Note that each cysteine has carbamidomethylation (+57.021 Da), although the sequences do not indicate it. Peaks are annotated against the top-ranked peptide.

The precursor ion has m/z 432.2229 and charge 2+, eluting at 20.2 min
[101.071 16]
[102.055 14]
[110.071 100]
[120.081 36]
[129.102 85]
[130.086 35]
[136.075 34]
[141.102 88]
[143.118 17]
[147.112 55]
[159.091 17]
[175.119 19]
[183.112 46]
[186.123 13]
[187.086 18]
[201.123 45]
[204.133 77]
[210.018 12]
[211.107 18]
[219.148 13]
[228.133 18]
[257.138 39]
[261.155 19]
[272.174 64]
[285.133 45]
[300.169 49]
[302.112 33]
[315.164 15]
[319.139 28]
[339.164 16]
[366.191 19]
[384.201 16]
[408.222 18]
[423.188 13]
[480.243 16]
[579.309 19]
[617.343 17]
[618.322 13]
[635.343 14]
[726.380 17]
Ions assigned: 147.11 [y1 +K], 204.13 [y2 +G], 480.24 [y4 +FE], 579.31 [y5 +V], 726.38 [y6 +F], 285.13 [b2 +HF], 384.20 [b3 +V], 129.10 [y1-H2O], 130.09 [y1-NH3], 186.12 [y2-H2O], 315.16 [y3-H2O], 366.19 [b3-H2O], 257.14 [a2], 102.06 [immonium E], 110.07 [immonium H], 120.08 [immonium F]
Sequence: HFVFEGK
Reliability: secure
Elemental formula: C42H58N10O10 | Calculated mass: 862.4337 Da | Error: -2.9 ppm | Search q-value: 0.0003 | Measured neutral mass: 862.431 Da

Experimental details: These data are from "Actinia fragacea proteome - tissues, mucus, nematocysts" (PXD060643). The specimen is from Actinia fragacea. The proteins were cleaved with trypsin. How were the spectra acquired? On Q Exactive HF, using HCD.